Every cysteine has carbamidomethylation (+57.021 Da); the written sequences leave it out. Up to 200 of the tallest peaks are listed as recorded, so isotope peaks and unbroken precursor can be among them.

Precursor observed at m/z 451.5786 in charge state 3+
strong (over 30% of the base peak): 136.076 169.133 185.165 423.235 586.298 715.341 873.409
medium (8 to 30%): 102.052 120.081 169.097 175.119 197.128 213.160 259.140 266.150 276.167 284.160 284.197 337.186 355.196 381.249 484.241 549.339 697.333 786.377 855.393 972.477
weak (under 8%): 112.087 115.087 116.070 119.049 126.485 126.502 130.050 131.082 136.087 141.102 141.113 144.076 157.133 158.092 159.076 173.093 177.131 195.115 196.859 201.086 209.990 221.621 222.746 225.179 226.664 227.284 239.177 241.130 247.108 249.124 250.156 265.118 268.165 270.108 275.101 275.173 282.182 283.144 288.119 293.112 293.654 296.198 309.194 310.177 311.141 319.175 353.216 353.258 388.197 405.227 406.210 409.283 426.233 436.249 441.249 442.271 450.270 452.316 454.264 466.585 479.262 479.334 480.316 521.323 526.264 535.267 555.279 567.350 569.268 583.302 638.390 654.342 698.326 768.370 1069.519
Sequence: VLAPVSAEYFTR
How sure: near certain, 99%
PTMs: none
Formula: C63H97N15O18
Calculated mass: 1351.7136 Da
Precursor mass error: +0.3 ppm
Matched intensity: 87%
Protein match: GST N-terminal domain-containing protein (SMACR_00542, A0A8S9A122)
Taxon: Sordaria macrospora
Neutral mass: 1351.714 Da
Residues the ladder does not order: V1-L2
Annotated peaks:
ion	m/z
immonium R-NH3	112.087
immonium F	120.081
internal SA-CO	131.082
immonium Y	136.076
internal AP-CO	141.102
y1-NH3	158.092
internal SA	159.076
internal AP	169.097
internal PV-CO	169.133
internal AE-CO	173.093
y1	175.119
a2	185.165
internal PV	197.128
internal AE	201.086
b2	213.160
internal FT	249.124
y2-NH3	259.140
internal EY-CO	265.118
internal PVS-H2O	266.150
internal APV	268.165
internal SAE-H2O	270.108
internal EY-H2O	275.101
y2	276.167
internal LAP	282.182
internal YF-CO	283.144
internal PVS	284.160
b3	284.197
internal SAE	288.119
internal EY	293.112
y4++	293.654
internal YF	311.141
a4	353.258
internal APVS	355.196
b4	381.249
y3-H2O	405.227
y3-NH3	406.210
y3	423.235
b5	480.316
internal PVSAE	484.241
y9-H2O++	526.264
y9++	535.267
b6-H2O	549.339
b6	567.350
y4-NH3	569.268
y4	586.298
b7	638.390
y5-H2O	697.333
y5	715.341
y6-H2O	768.370
y6	786.377
y7-H2O	855.393
y7	873.409
y8	972.477

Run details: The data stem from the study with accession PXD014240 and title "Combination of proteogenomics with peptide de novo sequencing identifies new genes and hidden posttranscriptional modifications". Organism(s): Sordaria macrospora. Conditions of this sample: strain: R19027 (wild type); genotype: wild type; genome: PRJNA391581; material: mycelium; time: 7 days; medium: BMM liquid medium; method: trypsin digestion, pH 8. The digest was prepared with trypsin.